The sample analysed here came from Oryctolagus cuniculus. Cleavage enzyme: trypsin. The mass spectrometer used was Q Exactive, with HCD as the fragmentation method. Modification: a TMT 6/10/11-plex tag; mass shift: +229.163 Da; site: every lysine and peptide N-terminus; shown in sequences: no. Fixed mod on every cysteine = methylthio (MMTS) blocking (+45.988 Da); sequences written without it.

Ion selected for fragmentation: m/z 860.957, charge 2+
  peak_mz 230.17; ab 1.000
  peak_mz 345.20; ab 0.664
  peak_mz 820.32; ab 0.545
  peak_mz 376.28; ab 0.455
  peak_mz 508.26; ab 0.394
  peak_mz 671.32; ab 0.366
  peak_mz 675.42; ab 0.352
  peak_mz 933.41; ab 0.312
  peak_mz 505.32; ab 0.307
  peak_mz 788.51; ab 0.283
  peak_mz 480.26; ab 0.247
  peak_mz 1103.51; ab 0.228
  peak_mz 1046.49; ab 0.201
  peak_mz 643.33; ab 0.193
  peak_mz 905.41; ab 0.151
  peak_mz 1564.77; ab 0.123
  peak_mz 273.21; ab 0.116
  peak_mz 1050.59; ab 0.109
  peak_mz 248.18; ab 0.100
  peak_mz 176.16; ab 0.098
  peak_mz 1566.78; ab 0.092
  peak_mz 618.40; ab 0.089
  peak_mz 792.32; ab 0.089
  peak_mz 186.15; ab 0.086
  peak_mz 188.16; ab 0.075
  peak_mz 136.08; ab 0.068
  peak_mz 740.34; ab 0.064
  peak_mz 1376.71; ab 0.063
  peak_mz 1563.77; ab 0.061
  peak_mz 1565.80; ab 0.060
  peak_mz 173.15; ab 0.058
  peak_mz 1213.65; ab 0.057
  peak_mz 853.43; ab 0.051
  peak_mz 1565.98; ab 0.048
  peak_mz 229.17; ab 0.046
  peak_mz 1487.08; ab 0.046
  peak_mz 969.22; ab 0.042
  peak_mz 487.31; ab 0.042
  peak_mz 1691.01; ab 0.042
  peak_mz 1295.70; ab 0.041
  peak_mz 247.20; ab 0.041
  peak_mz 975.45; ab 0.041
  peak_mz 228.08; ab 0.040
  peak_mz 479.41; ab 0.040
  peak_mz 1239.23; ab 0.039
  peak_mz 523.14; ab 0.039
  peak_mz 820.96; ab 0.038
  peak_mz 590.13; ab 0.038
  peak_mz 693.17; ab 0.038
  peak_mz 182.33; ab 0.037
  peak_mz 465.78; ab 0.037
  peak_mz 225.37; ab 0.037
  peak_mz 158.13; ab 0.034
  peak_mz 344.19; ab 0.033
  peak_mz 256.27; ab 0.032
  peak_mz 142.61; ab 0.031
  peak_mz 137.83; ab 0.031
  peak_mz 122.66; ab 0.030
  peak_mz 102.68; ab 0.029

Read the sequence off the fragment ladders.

Precursor m/z 860.957 at 2+ works out to 1719.899 Da neutral mass.

y-ion series, C-terminus onward, starting at 19.018 (water plus a proton):
y1 376.28: +357.26 = K(+229.16)
y2 505.32: +129.04 = E
y3 618.40: +113.08 = L/I
y4 675.42: +57.02 = G
y5 788.51: +113.09 = L/I
y7 1050.59: +262.08 = a gap (could be C(+45.99) + L/I, or D + F, or D + M(+15.99), or M + M, in either order)
y8 1213.65: +163.06 = Y
y9 1376.71: +163.06 = Y
Mass difference, last y ion to MH+: 344.20 = D with the terminal +229.16

b series, read from the N-terminus, beginning at a proton (1.007):
b1 345.20: +344.19 = D with the terminal +229.16
b2 508.26: +163.06 = Y
b3 671.32: +163.06 = Y
b4 820.32: +149.00 = C(+45.99)
b5 933.41: +113.09 = L/I
b6 1046.49: +113.08 = L/I
b7 1103.51: +57.02 = G
From the final b ion to the full peptide (MH+, water subtracted): 599.39 = a stretch that the mass alone does not identify

The peptide in the match is DYYCILGIEK, at 1719.898 Da by calculation. The mass differences alone cannot distinguish L from I.

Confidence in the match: 0.99
Interpreted peaks: immonium Y 136.08 | cleaved tag 230.17 | b1 345.20 | y1 376.28 | a2 480.26 | y2-H2O 487.31 | y2 505.32 | b2 508.26 | y3 618.40 | a3 643.33 | b3 671.32 | y4 675.42 | y5 788.51 | a4 792.32 | b4 820.32 | a5 905.41 | b5 933.41 | b6 1046.49 | y7 1050.59 | b7 1103.51 | y8 1213.65 | y9 1376.71